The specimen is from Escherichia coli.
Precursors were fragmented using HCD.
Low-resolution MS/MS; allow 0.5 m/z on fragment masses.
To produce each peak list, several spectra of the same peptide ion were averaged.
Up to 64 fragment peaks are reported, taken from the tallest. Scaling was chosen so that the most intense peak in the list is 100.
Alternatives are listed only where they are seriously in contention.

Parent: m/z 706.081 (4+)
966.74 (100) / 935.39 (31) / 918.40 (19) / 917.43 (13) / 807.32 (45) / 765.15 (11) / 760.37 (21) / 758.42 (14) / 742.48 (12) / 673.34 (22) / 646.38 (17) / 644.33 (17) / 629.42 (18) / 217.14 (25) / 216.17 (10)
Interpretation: MLDTADLLDTWLTNSPVQMEDEQR (0.60); or anything else (0.40)
Explained peaks: y6 (807.32), y7 (935.39), b7 (760.37), y7-NH3 (918.40), y13-H2O(2+) (765.15), b7-H2O (742.48), a2 (217.14), b6-H2O or b11-H2O(2+) (629.42), y15(2+) or y7-H2O (917.43)